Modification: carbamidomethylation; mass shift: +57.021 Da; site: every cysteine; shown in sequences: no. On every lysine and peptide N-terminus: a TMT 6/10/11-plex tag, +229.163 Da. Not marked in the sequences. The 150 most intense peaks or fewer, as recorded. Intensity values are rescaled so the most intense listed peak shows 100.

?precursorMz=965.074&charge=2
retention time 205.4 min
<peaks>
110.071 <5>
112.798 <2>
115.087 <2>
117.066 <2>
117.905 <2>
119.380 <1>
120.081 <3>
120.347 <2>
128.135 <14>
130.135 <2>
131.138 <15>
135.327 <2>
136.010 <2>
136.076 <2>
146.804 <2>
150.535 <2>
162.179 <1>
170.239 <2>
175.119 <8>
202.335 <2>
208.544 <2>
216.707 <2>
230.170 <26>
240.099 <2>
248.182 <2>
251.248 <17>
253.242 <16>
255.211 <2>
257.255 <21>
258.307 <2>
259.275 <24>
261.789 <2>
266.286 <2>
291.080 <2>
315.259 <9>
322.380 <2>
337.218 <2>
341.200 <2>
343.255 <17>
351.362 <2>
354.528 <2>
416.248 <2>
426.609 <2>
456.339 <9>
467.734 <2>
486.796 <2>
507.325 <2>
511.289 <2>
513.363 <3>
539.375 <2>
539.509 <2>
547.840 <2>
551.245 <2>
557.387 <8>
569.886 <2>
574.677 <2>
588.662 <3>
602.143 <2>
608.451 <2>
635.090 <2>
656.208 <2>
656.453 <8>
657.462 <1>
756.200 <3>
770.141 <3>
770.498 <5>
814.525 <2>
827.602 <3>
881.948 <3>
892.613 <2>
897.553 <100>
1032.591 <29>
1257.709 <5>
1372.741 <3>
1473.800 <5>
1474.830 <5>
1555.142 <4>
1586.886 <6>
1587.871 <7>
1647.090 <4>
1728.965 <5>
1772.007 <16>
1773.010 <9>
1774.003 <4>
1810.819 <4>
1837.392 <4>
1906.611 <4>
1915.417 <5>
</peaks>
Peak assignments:
175.119  y1
897.553  y8
1473.800  y13
1586.886  y14
343.255  b1
456.339  b2
557.387  b3
656.453  b4
770.498  b5
1032.591  b7
1257.709  b9
539.375  b3-18
315.259  a1
511.289  int(PQLTA)
120.081  imm. F
230.170  whole tag
128.135  reporter
130.135  reporter
131.138  reporter
657.462  b4+i
Peptide call: LITVNFDPQLTAVLR
Reliability: 0.99
Modifications: only the fixed ones; Elemental formula: C86[13C]4H150N21[15N]O24; Bonds covered: 8 of 14; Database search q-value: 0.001; Taxon: Mytilus galloprovincialis; Observed mass: 1928.133 Da; Residues the ladder does not order: F6-D7, P8-Q9, L10-L14

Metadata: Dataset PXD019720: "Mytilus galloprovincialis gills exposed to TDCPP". The sample material stems from Mytilus galloprovincialis. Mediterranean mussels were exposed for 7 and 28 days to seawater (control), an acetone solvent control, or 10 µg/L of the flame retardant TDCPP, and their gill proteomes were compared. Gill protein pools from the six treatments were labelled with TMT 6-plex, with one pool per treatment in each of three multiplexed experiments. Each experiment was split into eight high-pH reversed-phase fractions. Experimental condition: run type: fraction series; material: gills; mixed conditions: control, solvent control (acetone) and TDCPP 10 µg/L at 7 and 28 days; extract: high pH reversed-phase peptide fraction; fraction: fraction 8. Digestion of the proteins employed trypsin. The measurements were made on LTQ Orbitrap Elite.